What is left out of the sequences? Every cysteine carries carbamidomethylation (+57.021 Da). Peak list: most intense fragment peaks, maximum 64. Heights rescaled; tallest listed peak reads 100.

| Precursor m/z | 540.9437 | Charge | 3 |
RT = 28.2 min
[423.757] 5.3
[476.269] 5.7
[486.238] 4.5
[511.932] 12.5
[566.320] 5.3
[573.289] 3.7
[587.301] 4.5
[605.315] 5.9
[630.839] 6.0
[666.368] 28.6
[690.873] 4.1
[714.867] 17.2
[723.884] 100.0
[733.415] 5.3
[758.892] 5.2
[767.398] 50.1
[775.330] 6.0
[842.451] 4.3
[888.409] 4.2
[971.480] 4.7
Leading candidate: SSDAERELKELSEK, 0.99
Modifications: none
Chemical formula: C66H113N19O28
Calculated mass: 1619.8002 Da
Precursor mass error: +5.6 ppm
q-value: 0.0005
Neutral mass: 1619.809 Da
Order not fixed by the main ion series: R6-E7, L11-K14
Labelled peaks:
y12++	723.884
y13++	767.398
y11++	666.368
y12-H2O++	714.867
y13+++	511.932
b7+	775.330
y10++	630.839
y5+	605.315
y4+	476.269
y9++	566.320
y6+	733.415
y7++	423.757
y13-NH3++	758.892
int. AERE	486.238
y5-H2O+	587.301
b8+	888.409
b10++	573.289

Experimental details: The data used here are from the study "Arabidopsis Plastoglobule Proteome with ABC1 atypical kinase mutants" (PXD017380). Source organism: Arabidopsis thaliana. Experimental condition: strain: Col-0; time: 2.5 weeks growth; medium: soil, 16 hour photoperiod. The digest was prepared with trypsin. Acquisition was done on Q Exactive.